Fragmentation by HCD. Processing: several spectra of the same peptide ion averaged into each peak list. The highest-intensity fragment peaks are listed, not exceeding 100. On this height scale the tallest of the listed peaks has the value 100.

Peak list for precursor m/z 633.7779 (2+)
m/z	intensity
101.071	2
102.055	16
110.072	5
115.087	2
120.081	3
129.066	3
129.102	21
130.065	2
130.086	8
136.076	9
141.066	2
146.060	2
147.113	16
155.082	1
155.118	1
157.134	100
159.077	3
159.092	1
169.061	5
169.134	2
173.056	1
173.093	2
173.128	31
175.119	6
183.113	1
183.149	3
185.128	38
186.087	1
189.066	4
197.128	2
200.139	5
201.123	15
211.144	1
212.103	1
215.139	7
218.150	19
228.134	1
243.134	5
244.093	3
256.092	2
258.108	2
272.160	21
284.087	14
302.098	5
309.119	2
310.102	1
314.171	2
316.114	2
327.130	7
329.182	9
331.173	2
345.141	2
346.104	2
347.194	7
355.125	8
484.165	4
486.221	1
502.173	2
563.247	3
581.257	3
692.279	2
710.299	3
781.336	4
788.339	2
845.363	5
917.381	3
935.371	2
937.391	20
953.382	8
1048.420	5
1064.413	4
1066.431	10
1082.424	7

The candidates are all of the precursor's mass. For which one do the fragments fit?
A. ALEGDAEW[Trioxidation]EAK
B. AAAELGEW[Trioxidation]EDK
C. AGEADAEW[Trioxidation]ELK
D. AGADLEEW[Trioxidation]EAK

Choice A (ALEGDAEW[Trioxidation]EAK).

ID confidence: 99%
Fragment ions: 102.055 is imm. E; 129.102 is y1-H2O; 130.086 is y1-NH3; 147.113 is y1; 157.134 is a2; 159.092 is imm. W; 173.056 is int GD; 185.128 is b2; 200.139 is y2-H2O; 201.123 is y2-NH3; 215.139 is int LE-CO; 218.150 is y2; 243.134 is int LE; 244.093 is int GDA; 284.087 is int EGD-H2O; 302.098 is int EGD; 314.171 is b3; 316.114 is int DAE; 329.182 is y3-H2O; 347.194 is y3; 486.221 is b5; 563.247 is y4-H2O; 581.257 is y4; 710.299 is y5; 781.336 is y6; 935.371 is y8-H2O; 953.382 is y8; 1064.413 is y9-H2O; 1082.424 is y9